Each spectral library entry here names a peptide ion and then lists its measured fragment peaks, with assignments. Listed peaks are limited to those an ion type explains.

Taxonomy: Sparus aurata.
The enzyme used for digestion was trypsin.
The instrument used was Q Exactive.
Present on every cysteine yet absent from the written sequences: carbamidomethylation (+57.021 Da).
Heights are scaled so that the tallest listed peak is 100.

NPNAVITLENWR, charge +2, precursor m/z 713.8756
<peaks>
m/z 102.0549: 20 imm. E
m/z 158.0918: 11 y1-NH3
m/z 159.0909: 16 imm. W
m/z 171.1121: 11 AV internal
m/z 175.1182: 34 y1
m/z 184.1073: 13 a2
m/z 186.0859: 11 NA internal
m/z 195.0757: 21 b2-NH3
m/z 197.1276: 9 IT-H2O internal
m/z 212.1019: 52 b2
m/z 215.1378: 9 IT internal
m/z 243.1327: 9 LE internal
m/z 283.1387: 29 PNA internal
m/z 285.1545: 9 NAV internal
m/z 309.1178: 31 b3-NH3
m/z 326.1446: 13 b3
m/z 380.1545: 34 b4-NH3
m/z 382.2064: 11 PNAV internal
m/z 397.1815: 30 b4
m/z 475.2389: 14 y3
m/z 479.2227: 12 b5-NH3
m/z 496.2490: 12 b5
m/z 604.2806: 15 y4
m/z 717.3646: 18 y5
m/z 818.4112: 74 y6
m/z 931.4952: 100 y7
m/z 1030.5629: 54 y8
m/z 1101.6001: 45 y9
m/z 1215.6525: 15 y10
</peaks>
Confidence: 99%

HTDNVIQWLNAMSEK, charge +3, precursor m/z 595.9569
<peaks>
m/z 129.1017: 32 y1-H2O
m/z 130.0856: 12 y1-NH3
m/z 147.1120: 24 y1
m/z 158.0914: 5 NA-CO internal
m/z 159.0908: 69 imm. W
m/z 186.0861: 5 NA internal
m/z 228.1330: 11 LN internal
m/z 239.1124: 13 b2
m/z 242.1484: 6 IQ internal
m/z 258.1436: 7 y2-H2O
m/z 276.1544: 5 y2
m/z 299.1697: 7 LNA internal
m/z 317.1258: 7 NAM internal
m/z 341.2159: 8 VIQ internal
m/z 354.1379: 5 b3
m/z 363.1851: 24 y3
m/z 468.1811: 38 b4
m/z 494.2251: 16 y4
m/z 539.2544: 25 a5
m/z 544.7599: 7 y9-H2O++
m/z 549.2381: 11 b5-H2O
m/z 550.2204: 4 b5-NH3
m/z 565.2621: 14 y5
m/z 567.2489: 100 b5
m/z 652.3391: 5 a6
m/z 662.2733: 5 y6-NH3
m/z 679.3035: 40 y6
m/z 680.3376: 23 b6
m/z 790.3804: 4 b7-H2O
m/z 791.3665: 5 b7-NH3
m/z 792.3871: 31 y7
m/z 808.3903: 27 b7
m/z 978.4657: 28 y8
m/z 994.4657: 4 b8
m/z 1089.4967: 11 y9-NH3
m/z 1106.5222: 11 y9
</peaks>
Confidence: 99%